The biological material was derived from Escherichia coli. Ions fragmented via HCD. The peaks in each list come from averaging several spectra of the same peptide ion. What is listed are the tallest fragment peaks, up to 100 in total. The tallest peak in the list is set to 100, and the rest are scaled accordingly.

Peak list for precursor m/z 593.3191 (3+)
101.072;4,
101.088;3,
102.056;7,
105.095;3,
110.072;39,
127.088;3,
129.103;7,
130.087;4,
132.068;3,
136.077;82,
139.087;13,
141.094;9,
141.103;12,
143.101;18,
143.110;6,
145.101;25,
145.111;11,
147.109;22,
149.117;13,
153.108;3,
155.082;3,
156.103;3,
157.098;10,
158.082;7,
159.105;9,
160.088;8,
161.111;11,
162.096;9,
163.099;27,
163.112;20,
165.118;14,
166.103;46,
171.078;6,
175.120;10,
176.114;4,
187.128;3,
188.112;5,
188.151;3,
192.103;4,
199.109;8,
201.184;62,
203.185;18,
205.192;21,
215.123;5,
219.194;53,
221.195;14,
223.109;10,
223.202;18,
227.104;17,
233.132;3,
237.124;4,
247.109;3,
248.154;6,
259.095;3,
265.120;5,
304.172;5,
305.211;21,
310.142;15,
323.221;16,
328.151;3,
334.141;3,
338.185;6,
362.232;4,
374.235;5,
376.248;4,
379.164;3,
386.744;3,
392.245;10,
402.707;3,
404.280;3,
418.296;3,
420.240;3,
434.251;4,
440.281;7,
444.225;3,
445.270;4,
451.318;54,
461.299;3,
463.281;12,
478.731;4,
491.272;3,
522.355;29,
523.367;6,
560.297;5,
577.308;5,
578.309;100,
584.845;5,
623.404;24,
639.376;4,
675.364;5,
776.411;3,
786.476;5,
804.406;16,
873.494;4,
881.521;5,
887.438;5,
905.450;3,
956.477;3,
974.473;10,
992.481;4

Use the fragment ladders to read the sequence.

A precursor at m/z 593.3191 with charge 3+ means a neutral mass of 1776.935 Da.

Stepping through the y ions from the C-terminus, beginning from water plus a proton (19.018):
y1 451.318: +432.300 = K(+304.21)
y2 522.355: +71.037 = A
y3 623.404: +101.049 = T
y4 786.476: +163.072 = Y
y5 873.494: +87.018 = S
What is left from the last y ion to MH+: 904.45 = residues left unassigned

Stepping through the b ions from the N-terminus, beginning from a proton (1.007):
b1 392.245: +391.238 = S with the terminal +304.21
b2 463.281: +71.036 = A
b3 578.309: +115.028 = D
b4 675.364: +97.055 = P
b5 804.406: +129.042 = E
b6 905.450: +101.044 = T
b7 992.481: +87.031 = S

The spectrum is assigned to [iTRAQ8plex]-SADPETSYTAK[iTRAQ8plex], calculated mass 1776.936 Da.

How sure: 99%
Assigned peaks: immonium E = 102.056; immonium Y = 136.077; intact tag = 305.211; internal PET-H2O = 310.142; internal PET = 328.151; b1+ = 392.245; b2-H2O+ = 445.270; y1+ = 451.318; b2+ = 463.281; y2+ = 522.355; y2+ iso1 = 523.367; b3-H2O+ = 560.297; b3+ = 578.309; y3+ = 623.404; b4+ = 675.364; a5+ = 776.411; y4+ = 786.476; b5+ = 804.406; y5+ = 873.494; b6-H2O+ = 887.438; b6+ = 905.450; b7-H2O+ = 974.473; b7+ = 992.481